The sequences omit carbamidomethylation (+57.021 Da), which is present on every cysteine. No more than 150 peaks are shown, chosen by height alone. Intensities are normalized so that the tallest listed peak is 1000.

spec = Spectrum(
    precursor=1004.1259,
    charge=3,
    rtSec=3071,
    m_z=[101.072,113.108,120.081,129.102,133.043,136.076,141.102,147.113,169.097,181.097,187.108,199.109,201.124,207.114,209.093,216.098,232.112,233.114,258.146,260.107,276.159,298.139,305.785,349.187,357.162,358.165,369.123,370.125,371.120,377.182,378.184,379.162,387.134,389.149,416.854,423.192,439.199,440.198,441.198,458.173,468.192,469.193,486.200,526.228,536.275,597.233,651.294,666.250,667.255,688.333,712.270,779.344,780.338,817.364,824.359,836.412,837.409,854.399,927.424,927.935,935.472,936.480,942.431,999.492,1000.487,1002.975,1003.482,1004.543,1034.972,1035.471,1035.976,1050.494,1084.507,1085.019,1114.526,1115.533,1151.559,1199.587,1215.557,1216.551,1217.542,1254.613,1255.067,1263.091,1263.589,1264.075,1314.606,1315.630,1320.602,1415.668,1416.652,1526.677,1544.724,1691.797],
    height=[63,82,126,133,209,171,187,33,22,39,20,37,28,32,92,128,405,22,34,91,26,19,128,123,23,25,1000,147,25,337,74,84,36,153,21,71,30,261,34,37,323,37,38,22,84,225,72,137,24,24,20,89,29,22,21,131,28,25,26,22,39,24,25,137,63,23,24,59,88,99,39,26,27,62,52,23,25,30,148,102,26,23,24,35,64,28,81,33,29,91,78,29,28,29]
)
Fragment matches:
ion	m/z
y1 +K	147.113
y2 +E	276.159
y3 +M(ox)	423.192
y4 +L	536.275
y5 +D	651.294
y7 +GK	836.412
y8 +Y	999.492
y9 +D	1114.526
y10 +T	1215.557
y11 +V	1314.606
y12 +T	1415.668
y15 2+ +YFQ	927.424
y17 2+ +SQ	1034.972
y18 2+ +V	1084.507
y21 2+ +ES(fo)L	1263.091
b3 +EPC	387.134
b4 +V	486.200
b8	942.431
b11 +SQY	1320.602
y1-H2O	129.102
y2-H2O	258.146
y10-CH4SO	1151.559
y13-NH3	1526.677
y17-CH4SO 2+	1002.975
b2-H2O	209.093
b3-H2O	369.123
b4-H2O	468.192
b5-H2O	597.233
b6-H2O	712.270
a2	199.109
internal-VS-H2O	169.097
internal-VS	187.108
internal-TV	201.124
internal-SQ	216.098
internal-CV-CO	232.112
internal-CV	260.107
internal-YGK	349.187
internal-PCV	357.162
internal-FQT	377.182
internal-SQY	379.162
internal-CVE	389.149
internal-QYF	439.199
internal-SQYF	526.228
immonium Q	101.072
immonium F	120.081
immonium C(cam)	133.043
immonium Y	136.076
internal-CV-CO isotope	233.114
b3-H2O isotope	370.125
internal-FQT isotope	378.184
b4-H2O isotope	469.193
y7 isotope	837.409
y8 isotope	1000.487
y17-CH4SO 2+ isotope	1003.482
y17 2+ isotope	1035.471
y17 2+ 2nd isotope	1035.976
y9 isotope	1115.533
y10 isotope	1216.551
y21 2+ isotope	1263.589
Interpretation: EPCVES(fo)LVSQYFQTVTDYGKDLM(ox)EK
How sure: probable, 90%
Lower-ranked matches: none
Modifications: formylation on S6 and oxidation on M23; Theoretical neutral mass: 3009.3624 Da; Backbone bonds with an ion: 17 of 24; From protein: Apolipoprotein A-II (APOA2, P02652); Taxon: Homo sapiens; Observed mass: 3009.356 Da

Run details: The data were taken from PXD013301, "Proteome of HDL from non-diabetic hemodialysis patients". Species of origin: Homo sapiens. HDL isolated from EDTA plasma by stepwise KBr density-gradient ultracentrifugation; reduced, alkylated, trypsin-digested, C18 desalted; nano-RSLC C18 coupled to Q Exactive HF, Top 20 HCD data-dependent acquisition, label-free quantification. Experimental condition: material: HDL from plasma; clinical group: healthy control (potential kidney donor). Protease for the digest: trypsin.